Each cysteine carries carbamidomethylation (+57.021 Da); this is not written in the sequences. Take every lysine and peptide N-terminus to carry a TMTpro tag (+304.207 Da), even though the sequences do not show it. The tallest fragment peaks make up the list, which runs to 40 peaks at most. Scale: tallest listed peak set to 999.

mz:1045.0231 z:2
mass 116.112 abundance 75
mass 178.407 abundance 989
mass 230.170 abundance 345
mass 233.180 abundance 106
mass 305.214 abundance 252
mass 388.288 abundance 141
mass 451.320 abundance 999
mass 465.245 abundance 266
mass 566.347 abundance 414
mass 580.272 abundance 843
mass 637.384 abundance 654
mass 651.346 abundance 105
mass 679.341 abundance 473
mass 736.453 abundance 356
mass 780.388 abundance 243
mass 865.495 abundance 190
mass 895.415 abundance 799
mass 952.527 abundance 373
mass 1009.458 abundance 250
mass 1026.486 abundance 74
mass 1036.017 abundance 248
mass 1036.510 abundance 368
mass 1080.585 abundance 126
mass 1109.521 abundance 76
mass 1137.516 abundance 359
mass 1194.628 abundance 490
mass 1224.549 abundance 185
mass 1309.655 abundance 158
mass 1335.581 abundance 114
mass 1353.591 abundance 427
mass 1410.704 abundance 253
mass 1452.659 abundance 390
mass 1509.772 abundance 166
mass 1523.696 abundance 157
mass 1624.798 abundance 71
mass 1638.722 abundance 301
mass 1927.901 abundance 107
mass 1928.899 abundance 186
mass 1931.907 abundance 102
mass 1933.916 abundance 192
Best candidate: CDVTDNQSEVADK
Probability correct: 99%
Alternative assignments: -
PTMs: only the fixed ones
Elemental formula: C73[13C]14H143N19[15N]4O33S
Monoisotopic mass: 2088.0290 Da
Share of listed intensity explained: 81%
Cleavages seen: 12 of 12
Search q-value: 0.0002
Protein match: Nuclear pore complex protein Nup93 (NUP93, Q8N1F7)
Protein positions: 397-409
Protein's organism: Homo sapiens
Residues whose order the peaks leave open: none
Peak identities: 451.320 = y1, 566.347 = y2, 637.384 = y3, 736.453 = y4, 865.495 = y5, 952.527 = y6, 1080.585 = y7, 1194.628 = y8, 1309.655 = y9, 1410.704 = y10, 1509.772 = y11, 1624.798 = y12, 465.245 = b1, 580.272 = b2, 679.341 = b3, 780.388 = b4, 895.415 = b5, 1009.458 = b6, 1137.516 = b7, 1224.549 = b8, 1353.591 = b9, 1452.659 = b10, 1523.696 = b11, 1638.722 = b12, 1335.581 = b9-H2O, 651.346 = a3, 1109.521 = a7, 1036.017 = parent-H2O^2, 1036.510 = parent-NH3^2, 305.214 = intact tag

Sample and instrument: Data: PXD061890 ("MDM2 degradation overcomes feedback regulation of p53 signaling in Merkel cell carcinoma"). Origin (species): Homo sapiens. Protein cleavage by trypsin. Instrument and fragmentation method: Orbitrap Fusion Lumos, HCD.